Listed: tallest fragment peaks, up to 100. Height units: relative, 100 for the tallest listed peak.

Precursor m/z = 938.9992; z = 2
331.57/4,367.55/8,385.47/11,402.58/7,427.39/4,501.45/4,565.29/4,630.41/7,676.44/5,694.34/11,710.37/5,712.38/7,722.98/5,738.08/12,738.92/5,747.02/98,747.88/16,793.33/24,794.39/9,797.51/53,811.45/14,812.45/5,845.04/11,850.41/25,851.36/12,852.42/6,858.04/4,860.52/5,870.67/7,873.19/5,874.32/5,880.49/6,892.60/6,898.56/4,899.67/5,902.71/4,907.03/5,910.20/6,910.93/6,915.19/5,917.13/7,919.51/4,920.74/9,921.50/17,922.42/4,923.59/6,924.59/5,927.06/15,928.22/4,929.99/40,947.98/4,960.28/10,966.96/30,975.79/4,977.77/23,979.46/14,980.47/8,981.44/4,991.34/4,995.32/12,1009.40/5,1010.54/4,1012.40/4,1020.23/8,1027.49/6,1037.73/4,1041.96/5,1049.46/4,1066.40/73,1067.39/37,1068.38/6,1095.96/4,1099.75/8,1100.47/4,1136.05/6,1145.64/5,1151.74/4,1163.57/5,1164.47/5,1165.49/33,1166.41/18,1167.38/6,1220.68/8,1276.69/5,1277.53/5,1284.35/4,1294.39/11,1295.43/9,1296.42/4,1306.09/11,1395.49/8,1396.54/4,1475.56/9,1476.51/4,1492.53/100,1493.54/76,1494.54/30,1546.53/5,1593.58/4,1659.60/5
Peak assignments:
| m/z | ion |
|---|---|
| 630.41 | y6 |
| 850.41 | y8 |
| 979.46 | y9 |
| 1066.40 | y10 |
| 1165.49 | y11 |
| 1294.39 | y12 |
| 1395.49 | y13 |
| 1492.53 | y14 |
| 747.02 | y14(2+) |
| 1593.58 | y15 |
| 797.51 | y15(2+) |
| 712.38 | b7 |
| 811.45 | b8 |
| 898.56 | b9 |
| 1027.49 | b10 |
| 1475.56 | b14 |
| 1546.53 | b15 |
| 1659.60 | b16 |
| 1049.46 | y10-NH3 |
| 845.04 | y16-H2O(2+) |
| 565.29 | b6-H2O |
| 694.34 | b7-H2O |
| 880.49 | b9-H2O |
| 1009.40 | b10-H2O |
| 793.33 | y7 or b8-H2O |
| 929.99 | parent-H2O(2+) |
| 812.45 | b8 iso1 |
| 851.36 | y8 iso1 |
| 980.47 | y9 iso1 |
| 1067.39 | y10 iso1 |
| 1166.41 | y11 iso1 |
| 1295.43 | y12 iso1 |
| 1396.54 | y13 iso1 |
| 1476.51 | b14 iso1 |
| 1493.54 | y14 iso1 |
Top hit: LGLTPTEVSEGYEVALAK
Match probability: 99%
Error: +0.5 ppm; Explained intensity: 61%; Protein: T-complex protein 1 subunit theta (BEMITA_LOCUS7833, A0A9P0F2B2); Location: 121-138; Observed mass: 1875.984 Da; Order not shown by the fragments: L1-L3, G11-Y12, E13-V14, A17-K18

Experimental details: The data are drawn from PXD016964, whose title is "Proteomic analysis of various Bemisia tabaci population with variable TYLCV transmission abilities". The analysed material came from Bemisia tabaci. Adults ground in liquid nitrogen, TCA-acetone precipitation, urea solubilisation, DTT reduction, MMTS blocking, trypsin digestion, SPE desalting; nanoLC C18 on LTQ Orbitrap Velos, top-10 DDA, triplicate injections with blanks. Peptides were generated by digestion with trypsin. The spectra were recorded on LTQ Orbitrap Velos. MS2 resolution: low (0.5 m/z tolerance).